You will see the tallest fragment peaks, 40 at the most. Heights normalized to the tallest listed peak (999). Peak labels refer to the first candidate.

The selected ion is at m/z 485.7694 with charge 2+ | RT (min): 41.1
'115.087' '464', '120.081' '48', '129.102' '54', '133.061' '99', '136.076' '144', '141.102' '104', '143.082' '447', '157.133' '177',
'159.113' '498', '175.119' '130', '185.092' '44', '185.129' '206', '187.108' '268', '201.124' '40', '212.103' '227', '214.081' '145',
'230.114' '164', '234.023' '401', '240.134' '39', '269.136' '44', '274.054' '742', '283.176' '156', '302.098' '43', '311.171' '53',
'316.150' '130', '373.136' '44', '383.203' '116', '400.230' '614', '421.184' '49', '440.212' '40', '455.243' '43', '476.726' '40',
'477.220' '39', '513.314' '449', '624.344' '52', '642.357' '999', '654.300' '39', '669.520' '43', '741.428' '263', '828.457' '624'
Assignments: y1 +R at 175.119 | y3 +PQ at 400.230 | y4 +L at 513.314 | y5 +E at 642.357 | y6 +V at 741.428 | y7 +S at 828.457 | b2 +AA at 143.082 | b3 +S at 230.114 | y3-NH3 at 383.203 | y5-H2O at 624.344 | b3-H2O at 212.103 | b4-H2O at 311.171 | b5-H2O at 440.212 | a2 at 115.087 | int. SV-CO at 159.113 | int. SV at 187.108 | int. SVE at 316.150
Sequence: AASVELPQR (99%)
PTMs: none
Formula: C41H71N13O14
Calculated monoisotopic mass: 969.5243 Da
Bonds covered: 6 of 8
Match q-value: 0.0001
Protein match: Striated muscle-specific serine/threonine-protein kinase (Speg, Q62407)
Location: 2040-2048
Taxon: Mus musculus
Precursor neutral mass: 969.524 Da
Stretches of unproven order: P7-Q8

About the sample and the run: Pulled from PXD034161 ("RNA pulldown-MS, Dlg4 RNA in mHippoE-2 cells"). organism=Mus musculus. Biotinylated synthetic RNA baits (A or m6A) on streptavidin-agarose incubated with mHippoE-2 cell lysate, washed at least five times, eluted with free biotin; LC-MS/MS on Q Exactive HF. Digestion enzyme: trypsin. Which instrument? Q Exactive HF.